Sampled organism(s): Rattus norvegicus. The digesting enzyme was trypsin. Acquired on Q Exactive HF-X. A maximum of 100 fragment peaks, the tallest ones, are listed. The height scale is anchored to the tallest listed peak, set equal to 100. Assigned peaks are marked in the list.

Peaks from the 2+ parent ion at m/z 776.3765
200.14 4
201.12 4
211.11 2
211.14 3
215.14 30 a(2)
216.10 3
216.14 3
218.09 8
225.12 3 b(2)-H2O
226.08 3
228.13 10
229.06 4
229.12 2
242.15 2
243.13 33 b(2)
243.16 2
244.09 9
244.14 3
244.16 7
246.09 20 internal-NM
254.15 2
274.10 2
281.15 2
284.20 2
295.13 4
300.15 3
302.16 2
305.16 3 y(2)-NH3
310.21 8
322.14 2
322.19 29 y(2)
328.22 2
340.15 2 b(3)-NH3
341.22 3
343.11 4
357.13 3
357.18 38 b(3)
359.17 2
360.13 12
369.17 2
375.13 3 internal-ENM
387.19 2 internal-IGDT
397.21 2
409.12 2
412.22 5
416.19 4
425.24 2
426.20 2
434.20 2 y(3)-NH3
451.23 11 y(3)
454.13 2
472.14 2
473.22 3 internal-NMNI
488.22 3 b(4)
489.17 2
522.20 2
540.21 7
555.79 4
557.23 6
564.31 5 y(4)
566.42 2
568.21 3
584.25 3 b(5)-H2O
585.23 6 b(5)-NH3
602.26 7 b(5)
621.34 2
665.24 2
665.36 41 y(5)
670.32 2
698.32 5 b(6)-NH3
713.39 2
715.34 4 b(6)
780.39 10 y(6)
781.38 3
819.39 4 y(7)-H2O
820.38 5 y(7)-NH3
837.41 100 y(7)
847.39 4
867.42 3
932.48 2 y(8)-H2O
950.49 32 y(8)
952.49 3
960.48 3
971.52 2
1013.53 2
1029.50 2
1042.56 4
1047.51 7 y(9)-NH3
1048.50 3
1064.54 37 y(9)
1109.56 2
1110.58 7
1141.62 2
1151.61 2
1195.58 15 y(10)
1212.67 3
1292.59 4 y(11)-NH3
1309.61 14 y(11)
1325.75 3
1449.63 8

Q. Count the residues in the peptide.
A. 13 amino acid residues.

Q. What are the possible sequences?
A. LENMNIGDTIEFR
How sure: very high, 99%